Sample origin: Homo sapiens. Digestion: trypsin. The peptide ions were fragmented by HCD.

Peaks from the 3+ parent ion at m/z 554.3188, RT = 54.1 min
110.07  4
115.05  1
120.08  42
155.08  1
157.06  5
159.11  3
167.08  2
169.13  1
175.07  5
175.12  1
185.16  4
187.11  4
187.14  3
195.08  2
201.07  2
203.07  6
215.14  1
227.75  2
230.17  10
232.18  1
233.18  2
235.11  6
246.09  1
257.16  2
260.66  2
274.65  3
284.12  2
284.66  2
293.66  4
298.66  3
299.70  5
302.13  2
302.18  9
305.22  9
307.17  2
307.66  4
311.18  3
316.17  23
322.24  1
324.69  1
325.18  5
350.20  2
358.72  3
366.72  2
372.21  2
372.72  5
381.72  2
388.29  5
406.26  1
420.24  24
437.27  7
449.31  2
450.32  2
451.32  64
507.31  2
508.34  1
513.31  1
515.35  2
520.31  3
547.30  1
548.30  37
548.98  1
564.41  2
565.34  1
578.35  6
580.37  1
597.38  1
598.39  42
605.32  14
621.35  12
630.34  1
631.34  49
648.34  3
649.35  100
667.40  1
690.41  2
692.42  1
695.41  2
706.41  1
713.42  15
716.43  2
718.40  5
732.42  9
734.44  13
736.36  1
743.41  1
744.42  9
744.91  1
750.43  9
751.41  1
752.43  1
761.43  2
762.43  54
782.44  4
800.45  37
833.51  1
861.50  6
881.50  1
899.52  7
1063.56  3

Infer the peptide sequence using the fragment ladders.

The neutral mass is 1659.935 Da for the 3+ precursor at m/z 554.3188.

We read the y series from the C-terminus, starting from water plus a proton (19.018):
y1 451.32: +432.30 = K(+304.21)
y2 598.39: +147.07 = F
y3 713.42: +115.03 = D
y4 800.45: +87.03 = S
y5 899.52: +99.07 = V
Final y -> MH+: 761.42 = an unread stretch

b-ion ladder, read starting at the N-terminus, from a single proton (1.007):
b1 420.24: +419.23 = D with the terminal +304.21
b2 548.30: +128.06 = Q
b3 649.35: +101.05 = T
b4 762.43: +113.08 = L/I
b5 861.50: +99.07 = V
b7 1063.56: +202.06 = a mass that would fit A + M, or D + S
From the final b ion to the full peptide (MH+, water subtracted): 579.37 = a mass that would fit F + K(+304.21)

Result: [+304.2071]-DQTLVSDFK[+304.2071], 1659.933 Da (calculated). The ladders do not distinguish L from I.

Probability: 0.99
Fragment matches: immonium F = 120.08; VS-CO internal = 159.11; SD-CO internal = 175.07; VS internal = 187.11; TL-CO internal = 187.14; SD internal = 203.07; TL internal = 215.14; VSD-H2O internal = 284.12; y_2++ = 299.70; VSD internal = 302.13; intact tag = 305.22; b_1+ = 420.24; y_1+ = 451.32; a_2+ = 520.31; b_2+ = 548.30; y_2+ = 598.39; y_8++ = 621.35; b_3-H2O+ = 631.34; b_3+ = 649.35; y_3-H2O+ = 695.41; y_3+ = 713.42; a_4+ = 734.44; b_4-H2O+ = 744.42; b_4+ = 762.43; y_4-H2O+ = 782.44; y_4+ = 800.45; a_5+ = 833.51; b_5+ = 861.50; y_5-H2O+ = 881.50; y_5+ = 899.52; b_7+ = 1063.56